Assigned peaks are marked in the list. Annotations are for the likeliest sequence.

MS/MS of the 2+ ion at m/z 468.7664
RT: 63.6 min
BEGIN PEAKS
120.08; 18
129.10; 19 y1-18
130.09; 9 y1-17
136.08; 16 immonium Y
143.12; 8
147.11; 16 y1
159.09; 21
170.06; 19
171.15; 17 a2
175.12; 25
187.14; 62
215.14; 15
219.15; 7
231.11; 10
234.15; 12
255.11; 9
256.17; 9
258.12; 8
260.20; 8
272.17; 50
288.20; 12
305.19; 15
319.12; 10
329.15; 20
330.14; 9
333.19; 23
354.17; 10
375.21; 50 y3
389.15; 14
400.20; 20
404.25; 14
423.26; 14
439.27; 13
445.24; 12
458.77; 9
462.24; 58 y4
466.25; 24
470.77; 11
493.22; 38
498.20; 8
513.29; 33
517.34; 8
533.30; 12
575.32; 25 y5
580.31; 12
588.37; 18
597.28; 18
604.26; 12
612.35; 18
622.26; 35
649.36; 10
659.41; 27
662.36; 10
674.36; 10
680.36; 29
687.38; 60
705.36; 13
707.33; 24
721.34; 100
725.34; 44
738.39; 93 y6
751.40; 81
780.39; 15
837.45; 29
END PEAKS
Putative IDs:
1. VVYISPMK [0.99]
Modified residues: none
Elemental formula: C44H73N9O11S
Monoisotopic mass: 935.5150 Da
Error: +3.4 ppm
Matched intensity: 20%
Cleavages seen: 5 of 7
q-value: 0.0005
Neutral mass: 935.518 Da
Residues the ladder does not order: P6-M7

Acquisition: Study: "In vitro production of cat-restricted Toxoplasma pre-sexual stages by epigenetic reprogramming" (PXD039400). Species in the dataset: Homo sapiens and Toxoplasma gondii RH. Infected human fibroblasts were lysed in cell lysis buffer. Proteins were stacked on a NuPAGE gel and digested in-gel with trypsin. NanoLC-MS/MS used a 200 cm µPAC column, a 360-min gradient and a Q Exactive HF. Experimental condition: strain: RH AP2XII-1 mAID / AP2XI-2 mAID; material: infected human foreskin fibroblast cells; genotype: AP2XII-1 and AP2XI-2 conditional double knockdown (auxin-inducible degron); treatment: indole-3-acetic acid (AP2 depletion); time: 48 h; medium: DMEM with 10% fetal bovine serum. Proteins were digested with trypsin. The measurements were made on Q Exactive HF.